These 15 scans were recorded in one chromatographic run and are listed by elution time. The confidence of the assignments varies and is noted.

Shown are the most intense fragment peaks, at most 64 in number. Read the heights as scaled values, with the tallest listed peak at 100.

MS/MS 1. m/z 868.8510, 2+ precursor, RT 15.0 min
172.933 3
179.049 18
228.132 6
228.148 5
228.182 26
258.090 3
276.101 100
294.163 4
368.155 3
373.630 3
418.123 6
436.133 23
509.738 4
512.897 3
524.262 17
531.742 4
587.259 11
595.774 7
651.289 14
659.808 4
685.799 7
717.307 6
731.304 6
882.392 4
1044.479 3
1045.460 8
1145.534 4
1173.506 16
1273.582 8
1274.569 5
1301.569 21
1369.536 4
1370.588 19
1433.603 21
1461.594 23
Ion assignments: y(1) +C[Carbamidomethyl] (179.049) | y(2) +P (276.101) | y(3) +C[Carbamidomethyl] (436.133) | y(10) (1369.536) | b(3) +TEH (368.155) | b(4) +R (524.262) | b(7) +PC[Carbamidomethyl]T (882.392) | b(8) +Y (1045.460) | b(9) +Q (1173.506) | b(9)++ (587.259) | b(10) +Q (1301.569) | b(10)++ (651.289) | b(11) +C[Carbamidomethyl] (1461.594) | b(11)++ (731.304) | y(2)-H2O (258.090) | y(3)-H2O (418.123) | a(10) (1273.582) | a(11) (1433.603)
Top hit: TEHRPC[Carbamidomethyl]TYQQC[Carbamidomethyl]PC[Carbamidomethyl]
ID confidence: 99%
Chemical formula: C69H105N23O24S3
Precursor error: +0.5 ppm
Matched intensity: 73%
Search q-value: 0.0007

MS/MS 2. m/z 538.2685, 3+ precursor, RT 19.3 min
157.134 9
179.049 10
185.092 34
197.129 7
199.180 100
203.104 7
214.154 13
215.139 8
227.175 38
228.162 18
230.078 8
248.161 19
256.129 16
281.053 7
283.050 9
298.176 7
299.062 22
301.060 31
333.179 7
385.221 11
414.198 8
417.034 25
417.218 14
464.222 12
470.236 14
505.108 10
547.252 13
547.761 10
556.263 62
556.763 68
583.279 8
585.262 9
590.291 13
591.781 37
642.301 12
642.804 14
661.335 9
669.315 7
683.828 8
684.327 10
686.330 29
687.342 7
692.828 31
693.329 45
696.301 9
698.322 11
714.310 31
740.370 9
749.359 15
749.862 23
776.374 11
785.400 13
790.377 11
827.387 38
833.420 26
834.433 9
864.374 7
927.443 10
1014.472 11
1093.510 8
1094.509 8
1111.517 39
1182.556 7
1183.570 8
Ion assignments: y(3) +GEK (333.179) | y(4) +H (470.236) | y(5) +D (585.262) | y(6) +E (714.310) | y(7) +L (827.387) | y(7)++ (414.198) | b(6) (686.330) | b(7) +V (785.400) | y(6)-H2O (696.301) | b(6)-NH3 (669.315)
Top hit: KLAEDEVLEDHGEK isolated at M+1
ID confidence: 90%
Chemical formula: C68H110N18O27
Matched intensity: 14%
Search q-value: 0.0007
Protein: Calmin (CLMN, A0A5F5PTQ3)
Taxon: Equus caballus

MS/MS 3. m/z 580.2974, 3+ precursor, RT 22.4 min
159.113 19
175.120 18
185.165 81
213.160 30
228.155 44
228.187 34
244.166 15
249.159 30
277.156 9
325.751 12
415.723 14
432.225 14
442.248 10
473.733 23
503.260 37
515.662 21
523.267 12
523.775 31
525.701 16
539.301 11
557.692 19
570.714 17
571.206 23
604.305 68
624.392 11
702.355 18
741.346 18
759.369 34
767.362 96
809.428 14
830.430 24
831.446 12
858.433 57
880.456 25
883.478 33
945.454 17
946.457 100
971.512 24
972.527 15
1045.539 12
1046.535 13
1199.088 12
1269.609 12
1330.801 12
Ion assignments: y(1) +R (175.120) | y(3) +QE (432.225) | y(4) +A (503.260) | y(5) +T (604.305) | y(6) +Y (767.362) | y(7) +I (880.456) | b(4) (442.248) | b(7) +ETS (759.369) | b(8) +V (858.433) | b(9) +I (971.512) | b(7)-H2O (741.346)
Top hit: TSRPETSVIYTAQER isolated at M+1
ID confidence: 99%
Chemical formula: C73H120N22O27
Matched intensity: 34%
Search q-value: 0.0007
Protein: transketolase (TKTL1, A0A9L0T9L1)
Taxon: Equus caballus

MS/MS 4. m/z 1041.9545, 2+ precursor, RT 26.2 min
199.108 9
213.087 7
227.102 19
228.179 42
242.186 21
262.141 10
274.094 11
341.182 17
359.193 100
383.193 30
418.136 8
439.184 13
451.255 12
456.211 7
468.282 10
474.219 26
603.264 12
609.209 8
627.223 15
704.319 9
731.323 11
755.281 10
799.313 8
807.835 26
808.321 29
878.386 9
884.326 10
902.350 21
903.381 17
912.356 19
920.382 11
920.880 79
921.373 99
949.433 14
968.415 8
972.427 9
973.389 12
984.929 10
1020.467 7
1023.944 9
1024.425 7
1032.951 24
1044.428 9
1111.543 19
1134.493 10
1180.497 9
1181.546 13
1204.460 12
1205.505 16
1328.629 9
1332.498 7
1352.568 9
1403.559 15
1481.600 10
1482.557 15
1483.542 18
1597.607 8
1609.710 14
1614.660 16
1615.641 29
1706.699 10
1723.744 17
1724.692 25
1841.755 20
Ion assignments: y(2) +DK (262.141) | y(3) +P (359.193) | y(4) +D (474.219) | y(5) +E (603.264) | y(6) +Q (731.323) | y(7) +F (878.386) | y(8) +A (949.433) | y(9) +A (1020.467) | y(10) +C[Carbamidomethyl] (1180.497) | y(14) (1615.641) | y(14)++ (808.321) | y(16) +PE (1841.755) | y(16)++ (921.373) | b(2) +LK (242.186) | b(4) +PE (468.282) | b(6) +PD[Cation:Al] (704.319) | b(10) (1134.493) | b(11) +A (1205.505) | b(12) +F (1352.568) | b(14) +QE (1609.710) | b(15) +D (1724.692) | y(3)-H2O (341.182) | y(4)-H2O (456.211) | y(14)-H2O (1597.607) | y(14)-H2O++ (799.313) | y(16)-H2O++ (912.356) | b(4)-NH3 (451.255) | b(15)-H2O (1706.699) | p-H2O++ (1032.951) | internal PE-CO (199.108) | internal DP (213.087) | internal PE (227.102)
Top hit: LKPEPDAQC[Carbamidomethyl]AAFQEDPDK and an aluminium ion in place of three protons (+23.958 Da), position not fixed by the fragments
ID confidence: 90%

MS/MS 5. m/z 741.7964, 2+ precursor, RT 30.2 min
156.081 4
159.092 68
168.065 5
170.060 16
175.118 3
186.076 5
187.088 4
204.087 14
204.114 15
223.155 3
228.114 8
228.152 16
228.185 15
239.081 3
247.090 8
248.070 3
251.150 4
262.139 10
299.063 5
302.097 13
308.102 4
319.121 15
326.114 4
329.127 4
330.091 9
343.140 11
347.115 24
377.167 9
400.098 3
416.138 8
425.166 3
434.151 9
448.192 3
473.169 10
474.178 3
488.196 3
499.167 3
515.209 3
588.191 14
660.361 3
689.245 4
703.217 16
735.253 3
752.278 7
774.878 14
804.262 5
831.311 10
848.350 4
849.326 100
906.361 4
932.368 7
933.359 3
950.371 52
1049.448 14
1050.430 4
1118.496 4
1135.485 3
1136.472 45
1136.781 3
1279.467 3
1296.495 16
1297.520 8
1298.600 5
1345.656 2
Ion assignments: y(2) +DK (262.139) | y(3) +D (377.167) | y(6) +N[Ammonia-loss]YD (752.278) | y(7) +P (849.326) | y(7)++ (425.166) | y(8) +T (950.371) | y(9) +V (1049.448) | y(10) +S (1136.472) | y(11) +C[Carbamidomethyl] (1296.495) | b(2) +WC[Carbamidomethyl] (347.115) | b(3) +S (434.151) | y(4)-H2O (474.178) | y(6)-NH3 (735.253) | y(7)-H2O (831.311) | y(8)-H2O (932.368) | y(8)-NH3 (933.359) | y(11)-NH3 (1279.467) | b(3)-H2O (416.138) | b(4)-H2O (515.209) | a(2) (319.121) | internal C[Carbamidomethyl]S (248.070) | internal PN[Ammonia-loss]YD (473.169) | internal PN[Ammonia-loss]YDD (588.191) | internal PN[Ammonia-loss]YDDD (703.217) | immonium W (159.092)
Top hit: WC[Carbamidomethyl]SVTPN[Ammonia-loss]YDDDK
ID confidence: 70%

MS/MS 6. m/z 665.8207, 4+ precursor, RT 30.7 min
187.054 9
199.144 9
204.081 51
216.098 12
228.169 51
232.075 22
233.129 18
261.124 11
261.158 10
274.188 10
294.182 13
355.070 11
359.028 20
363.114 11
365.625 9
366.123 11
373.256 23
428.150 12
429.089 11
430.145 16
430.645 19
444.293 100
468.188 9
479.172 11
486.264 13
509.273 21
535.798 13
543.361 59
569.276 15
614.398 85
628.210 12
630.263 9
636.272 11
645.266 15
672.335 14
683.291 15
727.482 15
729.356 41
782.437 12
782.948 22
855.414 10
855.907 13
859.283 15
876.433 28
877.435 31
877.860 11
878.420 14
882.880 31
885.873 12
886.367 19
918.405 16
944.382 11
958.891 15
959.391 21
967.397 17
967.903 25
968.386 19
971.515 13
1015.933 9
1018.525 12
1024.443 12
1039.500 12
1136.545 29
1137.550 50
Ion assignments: y(2) +VR (274.188) | y(3) +V (373.256) | y(4) +A (444.293) | y(5) +V (543.361) | y(6) +A (614.398) | y(7) +L (727.482) | y(14)++ (782.437) | b(2) +SQ (216.098) | b(17)++ (967.397) | b(17)+++ (645.266) | b(17)++ iso1 (967.903)
Top hit: SQNSNAPDC[Carbamidomethyl]VHRPPEGYLAVAVVR with an aluminium ion in place of three protons (+23.958 Da) (unlocalised)
ID confidence: 40%

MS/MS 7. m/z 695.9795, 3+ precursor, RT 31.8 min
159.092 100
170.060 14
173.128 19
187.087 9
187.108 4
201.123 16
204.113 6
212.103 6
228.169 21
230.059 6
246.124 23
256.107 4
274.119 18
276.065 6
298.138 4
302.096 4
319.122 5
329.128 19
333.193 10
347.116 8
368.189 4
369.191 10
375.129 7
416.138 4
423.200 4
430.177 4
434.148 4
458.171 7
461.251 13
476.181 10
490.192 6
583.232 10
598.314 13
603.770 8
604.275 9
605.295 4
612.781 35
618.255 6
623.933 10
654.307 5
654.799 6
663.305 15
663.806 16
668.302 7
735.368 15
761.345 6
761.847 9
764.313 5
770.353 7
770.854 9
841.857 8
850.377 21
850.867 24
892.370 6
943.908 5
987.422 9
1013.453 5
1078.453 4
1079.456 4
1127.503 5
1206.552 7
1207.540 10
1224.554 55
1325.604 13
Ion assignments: y(2) +WK (333.193) | y(4) +GA (461.251) | y(5) +H (598.314) | y(6) +H (735.368) | y(6)++ (368.189) | y(8) +YD (1013.453) | y(9) +N (1127.503) | y(10) +P (1224.554) | y(10)++ (612.781) | y(11) +T (1325.604) | y(11)++ (663.305) | y(13)++ +S[Formyl]V (770.353) | b(2) +IS (201.123) | b(14)++ (841.857) | y(10)-H2O (1206.552) | y(10)-H2O++ (603.770) | y(13)-H2O++ (761.345) | y(13)-NH3++ (761.847) | b(3)-H2O (369.191) | a(2) (173.128) | internal PN (212.103) | internal SW-CO (246.124) | internal SW-H2O (256.107) | internal SW (274.119) | internal C[Carbamidomethyl]S[Formyl] (276.065) | internal WC[Carbamidomethyl]-CO (319.122) | internal WC[Carbamidomethyl] (347.116) | internal SWC[Carbamidomethyl]-H2O (416.138) | internal SWC[Carbamidomethyl] (434.148) | internal C[Carbamidomethyl]S[Formyl]VT (476.181) | internal PNYD (490.192) | internal PNYDHH (764.313) | immonium W (159.092) | y(10)-H2O++ iso1 (604.275) | y(11)++ iso1 (663.806) | y(13)++ iso1 (770.854)
Top hit: ISWC[Carbamidomethyl]S[Formyl]VTPNYDHHGAWK
ID confidence: 90%
Chemical formula: C94H128N26O27S
Precursor error: +0.2 ppm
Matched intensity: 68%
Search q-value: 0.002

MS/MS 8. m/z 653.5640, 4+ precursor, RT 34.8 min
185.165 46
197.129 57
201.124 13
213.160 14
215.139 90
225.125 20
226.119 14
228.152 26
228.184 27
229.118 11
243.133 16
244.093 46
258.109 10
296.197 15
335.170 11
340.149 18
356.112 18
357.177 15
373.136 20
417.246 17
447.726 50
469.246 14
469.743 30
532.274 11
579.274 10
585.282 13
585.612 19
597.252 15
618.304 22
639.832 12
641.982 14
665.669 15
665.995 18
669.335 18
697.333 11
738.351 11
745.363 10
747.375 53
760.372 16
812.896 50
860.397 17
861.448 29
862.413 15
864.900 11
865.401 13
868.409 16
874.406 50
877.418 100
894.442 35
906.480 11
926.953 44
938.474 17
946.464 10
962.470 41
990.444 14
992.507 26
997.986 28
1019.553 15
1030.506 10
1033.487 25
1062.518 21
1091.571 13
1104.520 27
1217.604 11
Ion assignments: y(3) +LER (417.246) | y(4) +D (532.274) | y(5) +H (669.335) | y(5)++ (335.170) | y(7) +PQ (894.442) | y(7)++ (447.726) | y(10)++ +LRD (639.832) | y(12)++ +SQ (747.375) | y(13)++ +M (812.896) | y(14)++ +E (877.418) | y(14)+++ (585.282) | y(15)++ +V (926.953) | y(15)+++ (618.304) | y(16)++ +A (962.470) | y(16)+++ (641.982) | y(17)++ +A (997.986) | y(17)+++ (665.669) | y(18)++ +E (1062.518) | b(2) +EI (243.133) | y(14)-H2O++ (868.409) | b(2)-H2O (225.125) | b(3)-H2O (340.149) | b(5)-H2O (597.252) | a(2) (215.139) | internal ID-CO (201.124) | internal PQ (226.119) | internal ID (229.118) | internal DQ (244.093) | internal QE (258.109) | internal IDQ (357.177) | internal DQE (373.136) | y(14)+++ iso1 (585.612)
Top hit: EIDQEAAVEMSQLRDPQHDLER isolated at M+2
ID confidence: 99%
Chemical formula: C107H173N33O41S
Matched intensity: 58%
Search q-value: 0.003

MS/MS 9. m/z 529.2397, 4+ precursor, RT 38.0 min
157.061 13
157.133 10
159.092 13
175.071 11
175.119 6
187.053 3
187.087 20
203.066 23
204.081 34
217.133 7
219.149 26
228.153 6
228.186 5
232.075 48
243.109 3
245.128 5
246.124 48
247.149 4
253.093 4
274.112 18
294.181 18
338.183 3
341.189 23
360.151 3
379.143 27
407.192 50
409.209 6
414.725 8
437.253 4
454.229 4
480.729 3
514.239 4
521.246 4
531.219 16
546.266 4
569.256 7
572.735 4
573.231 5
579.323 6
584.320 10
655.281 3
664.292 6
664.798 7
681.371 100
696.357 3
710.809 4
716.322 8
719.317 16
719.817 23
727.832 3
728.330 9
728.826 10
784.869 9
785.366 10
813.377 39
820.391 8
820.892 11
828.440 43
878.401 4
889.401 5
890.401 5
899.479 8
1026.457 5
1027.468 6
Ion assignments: y(2) +FK (294.181) | y(3) +D (409.209) | y(4) +H (546.266) | y(7) +DEV (889.401) | y(8) +H (1026.457) | y(11)++ +QNW (727.832) | b(14)+++ (569.256) | y(10)-NH3++ (655.281) | y(11)-NH3++ (719.317) | a(2) (246.124) | immonium W (159.092) | y(11)-NH3++ iso1 (719.817) | y(7) iso1 (890.401)
Top hit: SWSDAIQNWHDEVHDFK
ID confidence: 80%

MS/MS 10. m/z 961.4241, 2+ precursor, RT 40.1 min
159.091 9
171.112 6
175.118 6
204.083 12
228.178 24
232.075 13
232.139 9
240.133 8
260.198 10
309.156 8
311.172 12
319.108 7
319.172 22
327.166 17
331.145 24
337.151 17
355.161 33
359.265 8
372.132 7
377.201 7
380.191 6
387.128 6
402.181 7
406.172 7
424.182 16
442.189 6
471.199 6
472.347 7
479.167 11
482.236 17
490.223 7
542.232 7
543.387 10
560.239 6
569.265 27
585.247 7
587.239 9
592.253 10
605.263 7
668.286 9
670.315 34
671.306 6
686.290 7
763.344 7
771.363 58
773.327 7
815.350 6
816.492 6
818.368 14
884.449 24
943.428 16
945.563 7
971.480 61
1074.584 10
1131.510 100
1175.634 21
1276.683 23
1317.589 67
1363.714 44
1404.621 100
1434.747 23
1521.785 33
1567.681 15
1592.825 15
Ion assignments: y(1) +R (175.118) | y(2) +G (232.139) | y(3) +S (319.172) | y(4) +Y (482.236) | y(5) +S (569.265) | y(6) +T (670.315) | y(7) +T (771.363) | y(8) +L (884.449) | y(9) +S (971.480) | y(10) +C[Carbamidomethyl] (1131.510) | y(11) +W (1317.589) | y(12) +S (1404.621) | y(13) +Y (1567.681) | b(4) (355.161) | b(4)-H2O (337.151) | b(7)-H2O (773.327) | a(4) (327.166) | immonium W (159.091)
Top hit: D[Dehydrated]GSLYSWC[Carbamidomethyl]SLTTSYSGR
ID confidence: 55%
Other possibilities: DGS[Dehydrated]LYSWC[Carbamidomethyl]SLTTSYSGR (confidence 30%)
These differ only in where the modification sits.

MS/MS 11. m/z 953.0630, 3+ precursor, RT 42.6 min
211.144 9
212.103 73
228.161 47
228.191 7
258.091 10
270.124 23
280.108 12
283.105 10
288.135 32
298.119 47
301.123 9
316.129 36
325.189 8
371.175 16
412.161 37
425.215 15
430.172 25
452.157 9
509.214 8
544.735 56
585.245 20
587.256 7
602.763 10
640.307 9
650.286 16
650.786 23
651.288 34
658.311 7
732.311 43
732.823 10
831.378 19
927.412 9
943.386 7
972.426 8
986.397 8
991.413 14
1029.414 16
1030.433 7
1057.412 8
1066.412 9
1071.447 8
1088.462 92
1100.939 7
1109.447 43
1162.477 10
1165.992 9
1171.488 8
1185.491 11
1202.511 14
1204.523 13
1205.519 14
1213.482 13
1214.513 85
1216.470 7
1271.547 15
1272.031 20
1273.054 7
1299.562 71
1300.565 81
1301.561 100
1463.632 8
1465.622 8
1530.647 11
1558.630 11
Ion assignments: y(3) +SYR (425.215) | y(4) +C[Carbamidomethyl] (585.245) | y(5) +F (732.311) | y(6) +V (831.378) | y(7) +C[Carbamidomethyl] (991.413) | y(8) +P (1088.462) | y(8)++ (544.735) | y(9) +N (1202.511) | y(10) +P (1299.562) | y(10)++ (650.286) | y(15)++ (943.386) | y(17)++ +AT (1029.414) | y(18)++ +C[Carbamidomethyl] (1109.447) | y(19)++ +I (1165.992) | y(20)++ +P (1214.513) | y(21)++ +N (1271.547) | b(2) +EW (316.129) | b(3) +N (430.172) | b(5) +PI (640.307) | b(8) +C[Carbamidomethyl]AT (972.426) | b(13) (1558.630) | y(8)-NH3 (1071.447) | y(9)-NH3 (1185.491) | y(18)-NH3++ (1100.939) | y(20)-H2O++ (1205.519) | b(2)-H2O (298.119) | b(3)-H2O (412.161) | b(4)-H2O (509.214) | a(2) (288.135) | internal PI (211.144) | internal NP (212.103) | internal PC[Carbamidomethyl] (258.091) | internal NPI (325.189) | internal PIC[Carbamidomethyl] (371.175) | y(10)++ iso1 (650.786) | y(10)++ iso2 (651.288) | y(10) iso1 (1300.565) | y(10) iso2 (1301.561)
Top hit: EWNPIC[Carbamidomethyl]ATNGETYPNPC[Carbamidomethyl]VFC[Carbamidomethyl]SYR with a sodium ion in place of a proton (+21.982 Da) (unlocalised)
ID confidence: 90%
Protein: Kazal-like domain-containing protein (A0A3Q2LLY5)
Taxon: Equus caballus

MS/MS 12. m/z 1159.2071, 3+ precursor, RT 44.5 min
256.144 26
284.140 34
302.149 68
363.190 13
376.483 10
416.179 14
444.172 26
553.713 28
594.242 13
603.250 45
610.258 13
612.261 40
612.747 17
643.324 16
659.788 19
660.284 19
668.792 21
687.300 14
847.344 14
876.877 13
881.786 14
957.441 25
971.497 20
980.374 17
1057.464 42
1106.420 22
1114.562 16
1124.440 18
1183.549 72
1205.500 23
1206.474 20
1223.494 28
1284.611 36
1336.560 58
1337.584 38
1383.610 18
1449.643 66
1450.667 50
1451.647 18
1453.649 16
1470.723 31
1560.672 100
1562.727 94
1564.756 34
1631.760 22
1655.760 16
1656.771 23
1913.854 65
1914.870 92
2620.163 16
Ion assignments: y(10) (1183.549) | y(11) +T (1284.611) | y(13) +SV (1470.723) | y(16) +PWC[Carbamidomethyl] (1913.854) | y(16)++ (957.441) | b(8) (980.374) | b(10) +GS (1124.440) | b(11) +V (1223.494) | b(11)++ (612.261) | b(12) +L (1336.560) | b(12)++ (668.792) | b(13) +L (1449.643) | b(14) +I (1562.727) | y(13)-NH3 (1453.649) | b(7)-H2O (847.344) | b(10)-H2O (1106.420) | b(10)-H2O++ (553.713) | b(11)-H2O (1205.500) | b(11)-H2O++ (603.250) | b(12)-H2O++ (659.788) | internal PW-CO (256.144) | internal PW (284.140) | b(12)-H2O++ iso1 (660.284) | y(16) iso1 (1914.870)
Top hit: TYHTC[Carbamidomethyl]TTDGSVLLIPWC[Carbamidomethyl]SVTPD[Dehydrated]YDLHGAWK
ID confidence: 20%
Other possibilities: TYHTC[Carbamidomethyl]TTDGSVLLIPWC[Carbamidomethyl]SVTPDYD[Dehydrated]LHGAWK (confidence 20%)
These differ only in where the modification sits.

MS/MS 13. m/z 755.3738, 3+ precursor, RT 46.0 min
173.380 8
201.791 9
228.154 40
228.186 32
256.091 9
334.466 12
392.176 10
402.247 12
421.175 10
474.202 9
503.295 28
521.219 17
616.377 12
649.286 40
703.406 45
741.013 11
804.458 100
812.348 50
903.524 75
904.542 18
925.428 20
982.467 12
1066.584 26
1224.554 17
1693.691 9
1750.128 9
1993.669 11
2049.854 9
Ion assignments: y(3) +NLR (402.247) | y(4) +T (503.295) | y(5) +I (616.377) | y(6) +S (703.406) | y(7) +T (804.458) | y(8) +V (903.524) | y(9) +Y (1066.584) | b(3) +[Delta:H(2)C(2)]-TTY (392.176) | b(4) +E (521.219) | b(5) +Q (649.286) | b(6) +Y (812.348) | b(7) +L (925.428) | b(8) +G (982.467) | internal YEQ (421.175)
Top hit: [Delta:H(2)C(2)]-TTYEQYLGSEYVTSITNLR
ID confidence: 90%
Precursor error: -0.6 ppm
Matched intensity: 69%
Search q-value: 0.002
Protein: Lactotransferrin (LTF, O77811)
Taxon: Equus caballus

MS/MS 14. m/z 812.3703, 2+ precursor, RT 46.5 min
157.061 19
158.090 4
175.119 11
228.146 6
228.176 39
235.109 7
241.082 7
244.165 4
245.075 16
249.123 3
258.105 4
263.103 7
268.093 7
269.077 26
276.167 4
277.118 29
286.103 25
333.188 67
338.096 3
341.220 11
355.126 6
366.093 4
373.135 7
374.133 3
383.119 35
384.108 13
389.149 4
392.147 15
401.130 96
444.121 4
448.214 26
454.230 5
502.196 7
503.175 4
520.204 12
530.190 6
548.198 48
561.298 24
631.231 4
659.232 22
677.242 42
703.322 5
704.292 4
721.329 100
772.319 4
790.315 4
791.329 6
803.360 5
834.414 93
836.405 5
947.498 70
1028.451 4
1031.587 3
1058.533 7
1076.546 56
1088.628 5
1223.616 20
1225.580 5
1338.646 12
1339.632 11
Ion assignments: y(1) +R (175.119) | y(2) +T (276.167) | y(3) +G (333.188) | y(4) +D (448.214) | y(5) +L (561.298) | y(6) +C[Carbamidomethyl] (721.329) | y(7) +L (834.414) | y(8) +L (947.498) | y(9) +E (1076.546) | y(10) +F (1223.616) | y(11) +D (1338.646) | b(1) +[Formyl]-Q (157.061) | b(2) +E (286.103) | b(3) +D (401.130) | b(4) +F (548.198) | b(5) +E (677.242) | y(1)-NH3 (158.090) | y(6)-H2O (703.322) | y(9)-H2O (1058.533) | b(2)-H2O (268.093) | b(2)-NH3 (269.077) | b(3)-H2O (383.119) | b(3)-NH3 (384.108) | b(4)-H2O (530.190) | b(5)-H2O (659.232) | b(6)-H2O (772.319) | a(3) (373.135) | a(4) (520.204) | p-H2O++ (803.360) | internal DF-CO (235.109) | internal ED (245.075) | internal FE-CO (249.123) | internal DF (263.103) | internal FE (277.118) | internal EDF-H2O (374.133) | internal C[Carbamidomethyl]LD (389.149) | internal EDF (392.147)
Top hit: [Formyl]-QEDFELLC[Carbamidomethyl]LDGTR
ID confidence: 85%
Chemical formula: C68H106N18O26S
Precursor error: +0.9 ppm
Matched intensity: 86%
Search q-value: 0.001
Protein: Lactotransferrin (LTF, O77811)
Taxon: Equus caballus

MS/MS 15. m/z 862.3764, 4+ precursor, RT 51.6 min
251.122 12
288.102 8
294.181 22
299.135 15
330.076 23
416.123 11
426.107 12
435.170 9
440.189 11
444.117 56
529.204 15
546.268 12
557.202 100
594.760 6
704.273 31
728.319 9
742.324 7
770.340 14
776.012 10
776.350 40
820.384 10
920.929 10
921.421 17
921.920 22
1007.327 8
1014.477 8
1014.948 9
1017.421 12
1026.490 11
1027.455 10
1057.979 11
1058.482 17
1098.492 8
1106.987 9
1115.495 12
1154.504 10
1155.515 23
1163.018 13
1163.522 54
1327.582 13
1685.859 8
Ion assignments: y(2) +FK (294.181) | y(4) +HD (546.268) | y(19)++ (1163.018) | b(3) +C[Pyro-carbamidomethyl]GE (330.076) | b(4) +N (444.117) | b(5) +L (557.202) | b(6) +F (704.273) | y(19)-NH3++ (1154.504) | b(4)-H2O (426.107) | a(4) (416.123) | a(5) (529.204) | internal PNS (299.135)
Top hit: C[Pyro-carbamidomethyl]GENLFMSSIPNSWSDAIQNWHDEVHDFK
ID confidence: 40%

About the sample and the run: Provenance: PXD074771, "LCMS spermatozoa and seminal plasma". The specimen is from Equus caballus. The sample: material: spermatozoa (semen pellet). The digesting enzyme was trypsin. The spectra come from Q Exactive HF, and fragmentation was by HCD.